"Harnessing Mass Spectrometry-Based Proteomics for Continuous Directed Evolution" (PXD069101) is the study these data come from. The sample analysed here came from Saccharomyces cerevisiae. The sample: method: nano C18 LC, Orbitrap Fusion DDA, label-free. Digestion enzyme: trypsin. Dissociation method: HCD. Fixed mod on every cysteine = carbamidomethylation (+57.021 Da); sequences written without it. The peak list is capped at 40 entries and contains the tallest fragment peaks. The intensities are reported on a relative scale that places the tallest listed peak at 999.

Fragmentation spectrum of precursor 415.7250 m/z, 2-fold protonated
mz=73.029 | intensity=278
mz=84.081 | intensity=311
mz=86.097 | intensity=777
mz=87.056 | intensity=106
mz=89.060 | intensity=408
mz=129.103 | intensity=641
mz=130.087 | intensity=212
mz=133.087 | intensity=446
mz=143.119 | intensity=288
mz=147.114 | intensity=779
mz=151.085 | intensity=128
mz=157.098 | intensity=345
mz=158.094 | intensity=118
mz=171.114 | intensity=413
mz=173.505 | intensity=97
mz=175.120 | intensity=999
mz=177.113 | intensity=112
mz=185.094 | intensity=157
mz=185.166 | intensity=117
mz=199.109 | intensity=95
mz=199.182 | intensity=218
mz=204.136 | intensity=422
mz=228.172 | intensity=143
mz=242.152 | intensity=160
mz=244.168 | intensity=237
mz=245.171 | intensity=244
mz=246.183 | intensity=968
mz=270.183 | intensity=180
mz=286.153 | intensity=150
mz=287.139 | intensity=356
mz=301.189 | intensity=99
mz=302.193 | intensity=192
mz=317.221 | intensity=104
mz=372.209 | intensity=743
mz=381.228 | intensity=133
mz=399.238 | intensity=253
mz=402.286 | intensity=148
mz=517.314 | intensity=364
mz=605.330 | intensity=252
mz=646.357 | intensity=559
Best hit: SPEDVKR
Posterior probability: 99%
Share of listed intensity explained: 29%
Backbone bonds with an ion: 5 of 6
Protein's organism: Saccharomyces cerevisiae
Measured neutral mass: 829.435 Da
Stretches of unproven order: V5-K6
Peak identities: 84.081 is imm(K-17) | 157.098 is a2 | 158.094 is y1-17 | 175.120 is y1 | 185.094 is b2 | 372.209 is y6^2 | 402.286 is y3 | 517.314 is y4 | 646.357 is y5